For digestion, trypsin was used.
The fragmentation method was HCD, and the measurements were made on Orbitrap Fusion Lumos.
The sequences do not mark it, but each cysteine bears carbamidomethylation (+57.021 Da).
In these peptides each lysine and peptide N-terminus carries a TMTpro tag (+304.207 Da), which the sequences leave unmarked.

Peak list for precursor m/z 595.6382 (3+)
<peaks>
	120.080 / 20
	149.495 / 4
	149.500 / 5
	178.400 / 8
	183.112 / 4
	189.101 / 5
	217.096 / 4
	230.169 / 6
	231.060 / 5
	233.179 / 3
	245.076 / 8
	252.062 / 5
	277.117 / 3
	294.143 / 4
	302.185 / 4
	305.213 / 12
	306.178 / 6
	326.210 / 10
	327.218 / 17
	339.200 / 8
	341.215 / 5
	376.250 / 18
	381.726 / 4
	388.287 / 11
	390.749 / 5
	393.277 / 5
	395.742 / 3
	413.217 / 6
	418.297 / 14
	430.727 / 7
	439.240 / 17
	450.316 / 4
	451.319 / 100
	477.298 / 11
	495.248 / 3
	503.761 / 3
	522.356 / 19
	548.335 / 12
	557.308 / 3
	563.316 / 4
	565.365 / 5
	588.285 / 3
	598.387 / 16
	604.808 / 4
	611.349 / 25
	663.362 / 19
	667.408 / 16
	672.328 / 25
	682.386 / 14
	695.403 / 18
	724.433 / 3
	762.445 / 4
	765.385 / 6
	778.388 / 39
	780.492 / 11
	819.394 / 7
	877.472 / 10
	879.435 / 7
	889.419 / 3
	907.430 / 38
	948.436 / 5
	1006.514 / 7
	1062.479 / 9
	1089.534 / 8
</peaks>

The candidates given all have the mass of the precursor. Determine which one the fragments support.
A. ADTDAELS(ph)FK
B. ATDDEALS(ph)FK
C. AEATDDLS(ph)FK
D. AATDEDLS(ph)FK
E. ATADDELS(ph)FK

E

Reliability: firm, 99%
Identified fragments:
120.080	Imm-F
231.060	internal-DD
245.076	internal-DE
305.213	cleaved tag
376.250	b1
390.749	y4-H3PO4^2
451.319	y1
477.298	b2
548.335	b3
598.387	y2
663.362	b4
667.408	y3-H3PO4
765.385	y3
778.388	b5
780.492	y4-H3PO4
879.435	a6
889.419	b6-H2O
907.430	b6
1089.534	b8-H3PO4